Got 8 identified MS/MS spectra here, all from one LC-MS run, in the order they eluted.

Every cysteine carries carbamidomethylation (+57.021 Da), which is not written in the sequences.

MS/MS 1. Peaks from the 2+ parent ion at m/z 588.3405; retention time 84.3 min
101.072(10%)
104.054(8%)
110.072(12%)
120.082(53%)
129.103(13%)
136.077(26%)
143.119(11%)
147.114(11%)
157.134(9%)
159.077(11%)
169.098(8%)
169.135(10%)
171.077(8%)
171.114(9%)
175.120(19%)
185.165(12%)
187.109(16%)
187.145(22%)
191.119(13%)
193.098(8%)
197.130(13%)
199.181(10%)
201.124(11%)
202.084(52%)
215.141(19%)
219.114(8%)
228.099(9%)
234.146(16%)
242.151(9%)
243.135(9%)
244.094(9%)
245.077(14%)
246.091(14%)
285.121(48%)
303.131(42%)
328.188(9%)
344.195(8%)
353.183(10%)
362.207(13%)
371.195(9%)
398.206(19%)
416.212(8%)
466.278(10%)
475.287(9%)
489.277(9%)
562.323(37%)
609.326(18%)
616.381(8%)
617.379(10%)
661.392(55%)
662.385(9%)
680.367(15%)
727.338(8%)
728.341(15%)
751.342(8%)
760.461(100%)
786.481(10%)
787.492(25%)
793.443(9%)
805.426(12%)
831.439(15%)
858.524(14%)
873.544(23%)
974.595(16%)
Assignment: SNTIVVSLQSK 0.99
Marked peaks: 101.072 Imm-Q | 129.103 y1-H2O | 147.114 y1 | 169.098 internal-VS-H2O | 187.109 internal-VS | 187.145 internal-TI-CO | 197.130 internal-TI-H2O | 201.124 internal-SL | 202.084 b2 | 215.141 internal-TI | 234.146 y2 | 242.151 internal-LQ | 285.121 b3-H2O | 303.131 b3 | 344.195 y3-H2O | 362.207 y3 | 398.206 b4-H2O | 416.212 b4 | 475.287 y4 | 562.323 y5 | 661.392 y6 | 760.461 y7 | 873.544 y8 | 974.595 y9

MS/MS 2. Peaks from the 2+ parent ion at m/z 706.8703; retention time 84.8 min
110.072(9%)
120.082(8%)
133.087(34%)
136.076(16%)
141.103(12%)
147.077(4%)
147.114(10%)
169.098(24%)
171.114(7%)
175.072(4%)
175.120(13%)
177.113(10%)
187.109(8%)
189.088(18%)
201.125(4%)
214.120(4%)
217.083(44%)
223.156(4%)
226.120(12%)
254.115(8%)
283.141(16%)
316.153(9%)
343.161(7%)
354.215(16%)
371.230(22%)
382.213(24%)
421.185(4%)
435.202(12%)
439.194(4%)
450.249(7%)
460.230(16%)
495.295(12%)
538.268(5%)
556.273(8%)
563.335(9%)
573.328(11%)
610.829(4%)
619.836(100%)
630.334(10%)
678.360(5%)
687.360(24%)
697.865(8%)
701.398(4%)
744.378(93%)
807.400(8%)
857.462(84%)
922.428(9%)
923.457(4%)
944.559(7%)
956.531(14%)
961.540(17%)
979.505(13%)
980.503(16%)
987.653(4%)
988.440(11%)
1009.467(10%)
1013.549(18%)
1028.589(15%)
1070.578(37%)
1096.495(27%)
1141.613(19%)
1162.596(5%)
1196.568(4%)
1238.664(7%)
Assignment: SSPAGGVLGGGLGGGGGR 0.99
Marked peaks: 141.103 internal-PA-CO | 147.077 a2 | 169.098 internal-PA | 171.114 internal-LG | 175.072 b2 | 175.120 y1 | 214.120 internal-GGV | 226.120 internal-PAG | 254.115 b3-H2O | 283.141 internal-PAGG | 343.161 b4 | 382.213 internal-PAGGV | 439.194 b6-H2O | 460.230 y6 | 495.295 internal-PAGGVL | 538.268 b7-H2O | 556.273 b7 | 619.836 y16^2 | 630.334 y8 | 687.360 y9 | 697.865 precursor-H2O^2 | 744.378 y10 | 857.462 y11 | 956.531 y12 | 1013.549 y13 | 1070.578 y14 | 1141.613 y15 | 1238.664 y16

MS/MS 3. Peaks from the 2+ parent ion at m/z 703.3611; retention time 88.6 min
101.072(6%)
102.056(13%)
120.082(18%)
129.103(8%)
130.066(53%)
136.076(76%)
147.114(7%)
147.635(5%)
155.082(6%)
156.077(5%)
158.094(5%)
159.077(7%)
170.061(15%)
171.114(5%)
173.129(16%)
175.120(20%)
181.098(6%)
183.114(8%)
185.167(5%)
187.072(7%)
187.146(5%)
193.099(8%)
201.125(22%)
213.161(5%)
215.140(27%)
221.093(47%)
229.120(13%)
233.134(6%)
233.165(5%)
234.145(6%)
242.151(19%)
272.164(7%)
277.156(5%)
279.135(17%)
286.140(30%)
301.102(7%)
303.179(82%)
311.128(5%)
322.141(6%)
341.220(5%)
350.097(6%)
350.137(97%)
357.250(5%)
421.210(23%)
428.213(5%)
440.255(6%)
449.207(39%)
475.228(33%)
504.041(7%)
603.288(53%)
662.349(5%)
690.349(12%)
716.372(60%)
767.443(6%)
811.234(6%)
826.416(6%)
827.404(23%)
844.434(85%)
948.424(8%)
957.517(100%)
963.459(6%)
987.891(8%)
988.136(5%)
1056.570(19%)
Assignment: YGEVIQLQGDQR 0.99
Marked peaks: 101.072 Imm-Q | 102.056 Imm-E | 136.076 Imm-Y | 158.094 y1-NH3 | 159.077 internal-GE-CO | 175.120 y1 | 185.167 internal-VI-CO | 187.072 internal-GE | 193.099 a2 | 201.125 internal-EV-CO | 213.161 internal-VI | 221.093 b2 | 229.120 internal-EV | 242.151 internal-IQ | 286.140 internal-GEV | 303.179 y2 | 322.141 a3 | 341.220 internal-VIQ | 350.137 b3 | 421.210 a4 | 449.207 b4 | 475.228 y4 | 603.288 y5 | 690.349 b6 | 716.372 y6 | 826.416 y7-H2O | 827.404 y7-NH3 | 844.434 y7 | 957.517 y8

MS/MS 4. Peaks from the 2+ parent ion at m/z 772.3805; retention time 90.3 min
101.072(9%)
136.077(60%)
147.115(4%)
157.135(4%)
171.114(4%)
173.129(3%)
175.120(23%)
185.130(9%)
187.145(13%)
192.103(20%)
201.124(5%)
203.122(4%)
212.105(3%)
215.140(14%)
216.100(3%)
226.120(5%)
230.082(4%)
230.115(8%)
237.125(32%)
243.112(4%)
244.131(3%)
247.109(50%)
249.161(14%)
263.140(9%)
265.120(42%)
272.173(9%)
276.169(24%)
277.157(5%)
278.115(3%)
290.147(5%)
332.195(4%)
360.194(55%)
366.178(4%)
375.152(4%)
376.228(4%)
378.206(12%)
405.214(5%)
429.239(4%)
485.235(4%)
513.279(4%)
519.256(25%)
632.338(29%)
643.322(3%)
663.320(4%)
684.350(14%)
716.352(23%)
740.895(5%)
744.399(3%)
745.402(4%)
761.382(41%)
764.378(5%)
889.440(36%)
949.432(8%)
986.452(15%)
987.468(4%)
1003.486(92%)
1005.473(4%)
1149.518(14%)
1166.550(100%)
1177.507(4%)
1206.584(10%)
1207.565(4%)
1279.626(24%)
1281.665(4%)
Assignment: YTIYNQELNETR 0.99
Marked peaks: 101.072 Imm-Q | 136.077 Imm-Y | 175.120 y1 | 187.145 internal-TI-CO | 215.140 internal-TI | 237.125 a2 | 243.112 internal-NQ | 247.109 b2-H2O | 249.161 internal-IY-CO | 265.120 b2 | 276.169 y2 | 277.157 internal-IY | 278.115 internal-YN | 360.194 b3-H2O | 378.206 b3 | 405.214 y3 | 485.235 internal-NQEL | 519.256 y4 | 632.338 y5 | 761.382 y6 | 889.440 y7 | 986.452 y8-NH3 | 1003.486 y8 | 1149.518 y9-NH3 | 1166.550 y9 | 1279.626 y10

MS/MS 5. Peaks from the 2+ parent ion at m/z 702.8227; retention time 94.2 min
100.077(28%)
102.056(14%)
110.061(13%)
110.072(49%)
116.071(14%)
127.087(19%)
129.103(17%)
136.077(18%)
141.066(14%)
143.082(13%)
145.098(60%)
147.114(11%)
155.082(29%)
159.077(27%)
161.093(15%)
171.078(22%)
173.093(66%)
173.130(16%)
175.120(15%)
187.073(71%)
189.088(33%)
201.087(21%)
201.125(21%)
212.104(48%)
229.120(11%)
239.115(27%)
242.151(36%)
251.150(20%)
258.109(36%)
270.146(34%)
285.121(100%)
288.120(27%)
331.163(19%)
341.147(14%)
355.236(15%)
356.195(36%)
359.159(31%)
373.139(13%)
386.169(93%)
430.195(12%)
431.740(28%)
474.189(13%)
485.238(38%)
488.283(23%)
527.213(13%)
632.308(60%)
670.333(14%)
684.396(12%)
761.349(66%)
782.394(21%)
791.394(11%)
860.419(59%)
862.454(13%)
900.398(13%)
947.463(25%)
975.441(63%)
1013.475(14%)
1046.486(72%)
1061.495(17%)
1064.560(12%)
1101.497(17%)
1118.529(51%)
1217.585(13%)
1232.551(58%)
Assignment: ATGEADVEFVTHE 0.99
Marked peaks: 102.056 Imm-E | 110.072 Imm-H | 141.066 internal-TG-H2O | 145.098 a2 | 155.082 b2-H2O | 159.077 internal-TG | 173.093 b2 | 173.130 internal-VT-CO | 187.073 internal-GE | 201.087 internal-EA | 201.125 internal-VT | 212.104 b3-H2O | 229.120 internal-VE | 239.115 internal-TH | 258.109 internal-GEA | 285.121 y2 | 288.120 internal-TGE | 331.163 a4 | 341.147 b4-H2O | 359.159 b4 | 373.139 internal-GEAD | 386.169 y3 | 430.195 b5 | 485.238 y4 | 527.213 b6-H2O | 632.308 y5 | 761.349 y6 | 860.419 y7 | 975.441 y8 | 1046.486 y9 | 1232.551 y11

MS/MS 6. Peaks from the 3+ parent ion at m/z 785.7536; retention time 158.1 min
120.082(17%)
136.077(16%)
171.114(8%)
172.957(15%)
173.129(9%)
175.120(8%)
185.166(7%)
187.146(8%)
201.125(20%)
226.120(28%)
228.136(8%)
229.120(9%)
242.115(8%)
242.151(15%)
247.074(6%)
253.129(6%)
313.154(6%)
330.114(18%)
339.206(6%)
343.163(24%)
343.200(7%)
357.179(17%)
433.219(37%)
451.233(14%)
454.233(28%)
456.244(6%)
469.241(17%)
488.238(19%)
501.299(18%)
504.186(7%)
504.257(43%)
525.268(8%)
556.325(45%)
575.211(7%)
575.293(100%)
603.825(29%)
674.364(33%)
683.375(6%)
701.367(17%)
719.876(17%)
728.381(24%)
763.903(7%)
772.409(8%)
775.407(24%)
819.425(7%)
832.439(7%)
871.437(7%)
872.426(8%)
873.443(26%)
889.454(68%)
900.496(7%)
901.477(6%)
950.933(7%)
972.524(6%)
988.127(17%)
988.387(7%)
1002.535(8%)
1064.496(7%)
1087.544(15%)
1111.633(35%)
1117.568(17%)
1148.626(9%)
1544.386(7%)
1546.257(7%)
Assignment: ASTAGVTLQAPQLDINTVAAGGGSR 0.90
Marked peaks: 171.114 internal-VA | 173.129 internal-VT-CO | 175.120 y1 | 201.125 internal-VT | 226.120 internal-PQ | 228.136 internal-IN | 229.120 internal-LD | 242.115 b3-H2O | 242.151 internal-LQ | 313.154 b4-H2O | 339.206 internal-PQL | 343.163 internal-DIN | 343.200 internal-TLQ | 357.179 internal-QLD | 433.219 y5 | 454.233 internal-PQLD | 456.244 internal-LDIN | 469.241 b6-H2O | 504.257 y6 | 575.293 y7 | 674.364 y8 | 683.375 b8-H2O | 719.876 y15-NH3^2 | 728.381 y15^2 | 763.903 y16^2 | 775.407 y9 | 819.425 y17-NH3^2 | 871.437 y10-H2O | 872.426 y10-NH3 | 889.454 y10 | 900.496 b10 | 1002.535 y11 | 1117.568 y12

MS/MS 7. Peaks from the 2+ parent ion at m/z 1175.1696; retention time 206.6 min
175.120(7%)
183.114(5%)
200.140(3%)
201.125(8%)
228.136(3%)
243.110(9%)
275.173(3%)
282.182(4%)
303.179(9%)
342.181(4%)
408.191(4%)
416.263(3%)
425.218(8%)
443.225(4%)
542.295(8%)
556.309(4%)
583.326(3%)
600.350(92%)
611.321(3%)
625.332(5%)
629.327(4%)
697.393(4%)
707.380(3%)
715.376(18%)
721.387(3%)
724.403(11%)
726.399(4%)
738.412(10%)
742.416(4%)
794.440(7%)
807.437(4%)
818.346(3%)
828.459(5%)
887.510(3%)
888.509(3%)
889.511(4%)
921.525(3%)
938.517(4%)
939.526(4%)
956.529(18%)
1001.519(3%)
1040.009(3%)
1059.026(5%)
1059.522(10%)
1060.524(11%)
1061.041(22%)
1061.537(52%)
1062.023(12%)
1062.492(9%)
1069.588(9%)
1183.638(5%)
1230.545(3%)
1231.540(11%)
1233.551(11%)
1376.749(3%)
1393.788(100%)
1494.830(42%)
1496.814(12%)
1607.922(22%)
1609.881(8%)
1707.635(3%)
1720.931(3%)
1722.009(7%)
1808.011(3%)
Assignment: VTVNQSLLTPLNLQIDPSIQR 0.99
Marked peaks: 175.120 y1 | 183.114 b2-H2O | 200.140 internal-LN-CO | 201.125 b2 | 228.136 internal-LN | 243.110 internal-NQ | 282.182 b3-H2O | 303.179 y2 | 342.181 internal-VNQ | 416.263 y3 | 443.225 internal-TVNQ | 542.295 b5 | 583.326 y5-NH3 | 600.350 y5 | 611.321 b6-H2O | 629.327 b6 | 697.393 y12^2 | 715.376 y6 | 724.403 b7-H2O | 742.416 b7 | 828.459 y7 | 938.517 b9-H2O | 939.526 b9-NH3 | 956.529 b9 | 1069.588 y9 | 1183.638 y10 | 1376.749 y12-NH3 | 1393.788 b13 | 1494.830 y13 | 1607.922 y14 | 1808.011 y16

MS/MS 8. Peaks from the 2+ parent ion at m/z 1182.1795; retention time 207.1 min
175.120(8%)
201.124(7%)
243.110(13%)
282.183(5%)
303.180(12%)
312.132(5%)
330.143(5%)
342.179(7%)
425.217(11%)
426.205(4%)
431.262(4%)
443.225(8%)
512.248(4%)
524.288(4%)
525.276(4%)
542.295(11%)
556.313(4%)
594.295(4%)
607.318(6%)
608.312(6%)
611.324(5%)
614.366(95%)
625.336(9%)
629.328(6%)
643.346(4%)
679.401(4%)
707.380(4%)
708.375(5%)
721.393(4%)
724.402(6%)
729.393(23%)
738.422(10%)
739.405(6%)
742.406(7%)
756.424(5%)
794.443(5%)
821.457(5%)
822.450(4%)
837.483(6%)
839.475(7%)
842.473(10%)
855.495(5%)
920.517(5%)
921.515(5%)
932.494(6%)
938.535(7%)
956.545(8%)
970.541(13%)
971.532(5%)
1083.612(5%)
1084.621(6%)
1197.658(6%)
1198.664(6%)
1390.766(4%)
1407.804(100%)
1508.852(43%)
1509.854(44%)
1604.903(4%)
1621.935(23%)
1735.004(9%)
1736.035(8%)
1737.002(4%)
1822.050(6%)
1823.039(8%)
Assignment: VTVNQSLLTPLNLQIDPTIQR 0.99
Marked peaks: 175.120 y1 | 201.124 b2 | 243.110 internal-NQ | 282.183 b3-H2O | 303.180 y2 | 312.132 internal-NQS-H2O | 330.143 internal-NQS | 342.179 internal-VNQ | 443.225 internal-TVNQ | 524.288 b5-H2O | 542.295 b5 | 611.324 b6-H2O | 614.366 y5 | 629.328 b6 | 724.402 b7-H2O | 729.393 y6 | 742.406 b7 | 837.483 b8-H2O | 842.473 y7 | 855.495 b8 | 938.535 b9-H2O | 956.545 b9 | 970.541 y8 | 1083.612 y9 | 1084.621 y9 M+1 | 1197.658 y10 | 1198.664 y10 M+1 | 1390.766 y12-NH3 | 1407.804 y12 | 1508.852 y13 | 1509.854 y13 M+1 | 1604.903 y14-NH3 | 1621.935 y14 | 1735.004 y15 | 1822.050 y16 | 1823.039 y16 M+1

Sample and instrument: Sample species: Homo sapiens. Fragmentation was carried out by HCD.